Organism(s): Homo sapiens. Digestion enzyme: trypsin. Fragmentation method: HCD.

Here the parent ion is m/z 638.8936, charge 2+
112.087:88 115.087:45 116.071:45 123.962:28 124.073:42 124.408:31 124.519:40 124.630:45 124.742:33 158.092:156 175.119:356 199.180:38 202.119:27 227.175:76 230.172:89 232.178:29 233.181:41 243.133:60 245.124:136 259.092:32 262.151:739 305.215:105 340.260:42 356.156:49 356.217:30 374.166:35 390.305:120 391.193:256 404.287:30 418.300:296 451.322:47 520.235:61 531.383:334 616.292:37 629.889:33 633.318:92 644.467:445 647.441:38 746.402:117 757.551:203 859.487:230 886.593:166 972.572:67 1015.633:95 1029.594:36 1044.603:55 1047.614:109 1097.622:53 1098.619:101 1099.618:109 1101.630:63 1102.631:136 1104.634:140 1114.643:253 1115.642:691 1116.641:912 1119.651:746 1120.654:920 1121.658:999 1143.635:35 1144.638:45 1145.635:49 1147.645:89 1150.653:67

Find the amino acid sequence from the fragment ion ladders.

The precursor ion (m/z 638.8936, charge 2+) has a neutral mass of 1275.773 Da.

y ladder from the C-terminus, baseline water + proton = 19.018:
y1 175.119: +156.101 = R
y2 262.151: +87.032 = S
y3 391.193: +129.042 = E
y4 520.235: +129.042 = E
y5 633.318: +113.083 = L/I
y6 746.402: +113.084 = L/I
y7 859.487: +113.085 = L/I
Difference between MH+ and the last y ion: 417.29 = L/I with the terminal +304.21

Start at 1.007 (a proton) and follow the b series from the N-terminus:
b1 418.300: +417.293 = L/I with the terminal +304.21
b2 531.383: +113.083 = L/I
b3 644.467: +113.084 = L/I
b4 757.551: +113.084 = L/I
b5 886.593: +129.042 = E
b6 1015.633: +129.040 = E
Beyond the last b ion, up to the whole peptide (MH+, less water): 243.14 = maybe R + S; order not shown

The matched sequence, [TMTpro]-LLLLEESR, has a theoretical mass of 1275.772 Da. Caveat: nothing in these steps tells L from I.

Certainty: secure, 99%
Explained peaks: 112.087 (imm(R-NH3)); 158.092 (y1-NH3); 175.119 (y1); 245.124 (y2-NH3); 262.151 (y2); 305.215 (tag ion); 340.260 (int(LLL)); 356.217 (int(LLE)); 374.166 (y3-NH3); 390.305 (a1); 391.193 (y3); 418.300 (b1); 520.235 (y4); 531.383 (b2); 616.292 (y5-NH3); 629.889 (prec-H2O++); 633.318 (y5); 644.467 (b3); 746.402 (y6); 757.551 (b4); 859.487 (y7); 886.593 (b5); 1015.633 (b6)